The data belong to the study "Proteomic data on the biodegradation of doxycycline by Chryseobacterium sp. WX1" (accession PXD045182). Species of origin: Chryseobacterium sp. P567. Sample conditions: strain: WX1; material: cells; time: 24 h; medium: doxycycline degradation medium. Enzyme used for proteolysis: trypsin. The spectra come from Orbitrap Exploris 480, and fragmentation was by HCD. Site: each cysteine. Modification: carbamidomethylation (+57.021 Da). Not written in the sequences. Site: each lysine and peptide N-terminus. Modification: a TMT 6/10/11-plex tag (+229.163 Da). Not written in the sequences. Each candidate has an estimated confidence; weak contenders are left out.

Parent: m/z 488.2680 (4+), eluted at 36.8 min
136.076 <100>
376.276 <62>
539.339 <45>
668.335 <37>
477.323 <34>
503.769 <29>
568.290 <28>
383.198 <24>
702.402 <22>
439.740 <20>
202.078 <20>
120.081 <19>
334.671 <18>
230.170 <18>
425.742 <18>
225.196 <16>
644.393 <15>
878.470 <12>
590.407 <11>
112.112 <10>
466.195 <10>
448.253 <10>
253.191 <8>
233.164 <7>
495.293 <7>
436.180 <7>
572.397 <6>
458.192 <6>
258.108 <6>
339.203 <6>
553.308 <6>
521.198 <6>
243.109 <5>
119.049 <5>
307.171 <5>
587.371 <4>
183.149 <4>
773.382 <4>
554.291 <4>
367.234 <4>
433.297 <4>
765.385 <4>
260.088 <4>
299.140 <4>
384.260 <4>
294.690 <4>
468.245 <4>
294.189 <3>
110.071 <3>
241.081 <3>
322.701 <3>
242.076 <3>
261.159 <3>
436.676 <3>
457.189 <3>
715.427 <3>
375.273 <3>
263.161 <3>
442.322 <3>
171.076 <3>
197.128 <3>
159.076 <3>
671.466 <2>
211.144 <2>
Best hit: WHDPLQEIYYK (very strong, 99%)
Modified residues: only the fixed ones; Elemental formula: C88[13C]8H138N18[15N]2O23; Calculated mass: 1949.0453 Da; Precursor error: -1.2 ppm; Intensity explained: 60%; Bonds covered: 9 of 10; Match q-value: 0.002; Cleavage: one end was not made by the enzyme; Residues whose order the peaks leave open: W1-H2
Assignments:
mz,ion
376.276,y(1) +K
539.339,y(2) +Y
702.402,y(3) +Y
553.308,b(2) +WH
668.335,b(3) +D
334.671,b(3)^2+
765.385,b(4) +P
383.198,b(4)^2+
878.470,b(5) +L
439.740,b(5)^2+
503.769,b(6)^2+ +Q
568.290,b(7)^2+ +E
183.149,internal PL-CO
211.144,internal PL
258.108,internal QE
339.203,internal PLQ
468.245,internal PLQE
110.071,Imm-H
136.076,Imm-Y
230.170,whole tag